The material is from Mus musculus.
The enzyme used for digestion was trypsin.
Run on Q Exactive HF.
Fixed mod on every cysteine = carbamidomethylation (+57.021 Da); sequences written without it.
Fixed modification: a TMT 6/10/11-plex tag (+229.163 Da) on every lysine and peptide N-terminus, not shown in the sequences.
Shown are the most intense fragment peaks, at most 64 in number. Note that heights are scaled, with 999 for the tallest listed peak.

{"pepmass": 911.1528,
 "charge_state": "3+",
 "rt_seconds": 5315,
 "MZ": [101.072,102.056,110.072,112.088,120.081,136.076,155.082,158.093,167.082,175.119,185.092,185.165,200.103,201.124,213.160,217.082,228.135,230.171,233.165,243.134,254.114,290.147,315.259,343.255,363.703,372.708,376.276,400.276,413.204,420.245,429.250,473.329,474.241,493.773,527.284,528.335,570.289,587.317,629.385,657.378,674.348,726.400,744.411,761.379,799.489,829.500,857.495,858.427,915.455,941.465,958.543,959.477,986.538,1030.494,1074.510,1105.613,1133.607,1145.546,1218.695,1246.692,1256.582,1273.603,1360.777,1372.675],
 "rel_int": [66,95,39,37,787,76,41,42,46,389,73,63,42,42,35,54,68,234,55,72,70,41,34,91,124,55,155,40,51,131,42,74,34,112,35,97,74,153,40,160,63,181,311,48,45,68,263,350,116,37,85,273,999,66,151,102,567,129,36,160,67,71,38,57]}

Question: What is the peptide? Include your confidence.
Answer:
- IGQESLEFILVQADTPSSPSIDR	99%

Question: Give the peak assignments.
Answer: 101.072 immonium Q | 102.056 immonium E | 112.088 immonium R-NH3 | 120.081 immonium F | 158.093 y1-NH3+ | 167.082 int(PS-H2O) | 175.119 y1+ | 185.092 int(PS) | 185.165 int(LV-CO) | 200.103 int(QA) | 201.124 int(SL) | 213.160 int(LV) | 217.082 int(ES) | 228.135 int(VQ) | 230.171 cleaved tag | 243.134 int(LE) | 290.147 y2+ | 315.259 a1+ | 343.255 b1+ | 400.276 b2+ | 413.204 int(PSID) | 528.335 b3+ | 570.289 y5-NH3+ | 587.317 y5+ | 629.385 a4+ | 657.378 b4+ | 674.348 y6+ | 726.400 b5-H2O+ | 744.411 b5+ | 761.379 y7+ | 829.500 a6+ | 857.495 b6+ | 858.427 y8+ | 941.465 y9-H2O+ | 958.543 a7+ | 959.477 y9+ | 986.538 b7+ | 1074.510 y10+ | 1105.613 a8+ | 1133.607 b8+ | 1145.546 y11+ | 1218.695 a9+ | 1246.692 b9+ | 1256.582 y12-NH3+ | 1273.603 y12+ | 1372.675 y13+

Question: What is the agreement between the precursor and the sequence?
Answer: Computed m/z 911.1499, giving +3.2 ppm error.

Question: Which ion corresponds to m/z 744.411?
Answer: The ion observed at m/z 744.411 is b5+. It represents the first 5 residues (IGQES), charge 1+.